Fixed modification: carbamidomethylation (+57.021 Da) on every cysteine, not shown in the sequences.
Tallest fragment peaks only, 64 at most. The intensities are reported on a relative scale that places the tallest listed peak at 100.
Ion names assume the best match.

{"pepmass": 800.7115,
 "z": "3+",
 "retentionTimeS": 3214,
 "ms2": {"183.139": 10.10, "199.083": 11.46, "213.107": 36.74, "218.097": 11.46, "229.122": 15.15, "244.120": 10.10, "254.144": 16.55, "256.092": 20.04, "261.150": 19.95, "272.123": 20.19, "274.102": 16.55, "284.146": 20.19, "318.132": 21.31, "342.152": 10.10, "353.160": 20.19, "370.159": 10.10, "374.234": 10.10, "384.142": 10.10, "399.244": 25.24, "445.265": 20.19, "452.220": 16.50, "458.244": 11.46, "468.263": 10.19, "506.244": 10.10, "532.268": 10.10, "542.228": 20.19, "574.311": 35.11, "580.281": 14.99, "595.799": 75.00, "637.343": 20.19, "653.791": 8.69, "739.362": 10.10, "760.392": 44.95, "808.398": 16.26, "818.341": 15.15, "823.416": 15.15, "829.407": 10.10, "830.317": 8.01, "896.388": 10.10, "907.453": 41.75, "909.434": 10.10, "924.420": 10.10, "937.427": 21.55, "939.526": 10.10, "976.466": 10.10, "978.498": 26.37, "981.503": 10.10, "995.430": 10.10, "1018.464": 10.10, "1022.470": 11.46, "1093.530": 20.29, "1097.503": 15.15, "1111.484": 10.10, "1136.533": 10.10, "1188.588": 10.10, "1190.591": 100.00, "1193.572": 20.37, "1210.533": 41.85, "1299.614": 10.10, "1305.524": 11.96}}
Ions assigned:
- y11, 1190.591
- y11 2+, 595.799
- y7, 760.392
- b11, 1210.533
- y8, 907.453
- y6, 574.311
- y9, 978.498
- b8, 937.427
- y10, 1093.530
- b3, 353.160
- int(EGS-H2O), 256.092
- y3, 261.150
- int(EGS), 274.102
- b4, 452.220
- b7, 808.398
- b5, 580.281
- y4, 374.234
- a8, 909.434
- b9-H2O, 976.466
Plausible peptides: {"SQHVQVEEGSEPDAFWEALGGK": 0.99}
Mods: none | Mass error: +4.0 ppm | Share of listed intensity explained: 50% | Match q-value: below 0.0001 | Neutral mass: 2399.113 Da | Stretches of unproven order: S1-H3, V6-E7, G9-E11, E17-A18, G20-K22

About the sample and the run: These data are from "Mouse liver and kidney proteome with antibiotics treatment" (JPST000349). Species: Mus musculus. Liver and kidney membrane fractions (crude and plasma membrane), digested and analysed on a TripleTOF 5600 in information-dependent acquisition mode. Digestion protease: trypsin. For these measurements the instrument was TripleTOF 5600.